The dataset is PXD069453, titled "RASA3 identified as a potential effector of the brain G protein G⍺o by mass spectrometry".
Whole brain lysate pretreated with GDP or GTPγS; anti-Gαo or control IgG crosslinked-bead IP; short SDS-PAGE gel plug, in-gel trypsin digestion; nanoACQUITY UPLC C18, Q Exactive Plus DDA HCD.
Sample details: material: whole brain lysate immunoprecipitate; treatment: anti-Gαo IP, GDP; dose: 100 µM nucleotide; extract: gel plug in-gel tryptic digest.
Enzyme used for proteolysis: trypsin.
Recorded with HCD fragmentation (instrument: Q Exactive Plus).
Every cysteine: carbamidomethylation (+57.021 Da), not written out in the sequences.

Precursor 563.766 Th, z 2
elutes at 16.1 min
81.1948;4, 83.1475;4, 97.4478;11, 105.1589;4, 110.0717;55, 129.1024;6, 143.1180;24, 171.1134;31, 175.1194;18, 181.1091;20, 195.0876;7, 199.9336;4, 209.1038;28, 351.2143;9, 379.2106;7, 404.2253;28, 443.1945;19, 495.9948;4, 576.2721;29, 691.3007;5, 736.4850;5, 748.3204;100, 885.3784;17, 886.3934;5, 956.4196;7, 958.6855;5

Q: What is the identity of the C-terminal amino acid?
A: Arginine, i.e. R.

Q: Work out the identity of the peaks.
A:
175.12  y1
404.23  y3
576.27  y5
691.30  y6
748.32  y7
885.38  y8
443.19  y8^2
956.42  y9
171.11  b2
379.21  b4
143.12  a2
351.21  a4
181.11  AH-CO internal
195.09  HG internal
209.10  AH internal
110.07  immonium H

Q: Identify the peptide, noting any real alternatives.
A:
- AVAHGDGDTQR [near certain, 99%]

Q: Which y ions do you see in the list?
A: y1, y3, y5, y6, y7, y8 and y9.

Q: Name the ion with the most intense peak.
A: m/z 748.3204 is due to y7, that is, the last 7 residues (GDGDTQR), charge 1+.

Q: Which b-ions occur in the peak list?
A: b2 and b4.

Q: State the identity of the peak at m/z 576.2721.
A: Peak m/z 576.2721 -> y5: the last 5 residues (GDTQR), charge 1+.